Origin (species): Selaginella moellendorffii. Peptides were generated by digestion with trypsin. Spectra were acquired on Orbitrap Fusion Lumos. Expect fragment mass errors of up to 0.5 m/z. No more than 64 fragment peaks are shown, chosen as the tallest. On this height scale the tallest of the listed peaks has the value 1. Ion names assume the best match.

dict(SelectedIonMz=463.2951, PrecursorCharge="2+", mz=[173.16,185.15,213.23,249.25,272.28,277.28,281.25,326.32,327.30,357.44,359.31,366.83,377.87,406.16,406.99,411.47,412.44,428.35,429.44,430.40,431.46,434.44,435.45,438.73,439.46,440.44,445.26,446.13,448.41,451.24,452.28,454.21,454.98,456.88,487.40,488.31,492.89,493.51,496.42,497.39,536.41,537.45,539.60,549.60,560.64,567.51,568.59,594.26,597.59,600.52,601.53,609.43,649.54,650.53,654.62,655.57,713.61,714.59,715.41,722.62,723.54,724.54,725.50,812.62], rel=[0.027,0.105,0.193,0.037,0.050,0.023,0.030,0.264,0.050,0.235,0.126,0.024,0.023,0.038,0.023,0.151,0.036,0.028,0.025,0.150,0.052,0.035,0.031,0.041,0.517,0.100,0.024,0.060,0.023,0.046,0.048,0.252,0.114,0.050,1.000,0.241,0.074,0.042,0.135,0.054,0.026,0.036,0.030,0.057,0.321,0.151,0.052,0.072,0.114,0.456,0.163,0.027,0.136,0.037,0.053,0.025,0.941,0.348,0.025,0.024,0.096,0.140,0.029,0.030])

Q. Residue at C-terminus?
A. R, arginine.

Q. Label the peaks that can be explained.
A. 487.40 (y5), 713.61 (y7), 439.46 (b4), 600.52 (y6), 714.59 (y7 13C), 326.32 (b3), 454.21 (parent-H2O^2), 488.31 (y5 13C), 357.44 (y7^2), 213.23 (b2), 601.53 (y6 13C), 411.47 (a4), 567.51 (b6), 430.40 (y4), 496.42 (b5), 359.31 (y3), 185.15 (a2), 440.44 (b4 13C), 497.39 (b5 13C), 654.62 (b7), 431.46 (y4 13C), 568.59 (b6 13C), 272.28 (y2), 812.62 (y8), 655.57 (b7 13C)

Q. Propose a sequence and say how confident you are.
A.
1) LVLLGASPR [very strong, 99%]

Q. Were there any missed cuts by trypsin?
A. The peptide contains none.

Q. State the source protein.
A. AB hydrolase-1 domain-containing protein (SELMODRAFT_149517, D8RD57), residues 116 to 124.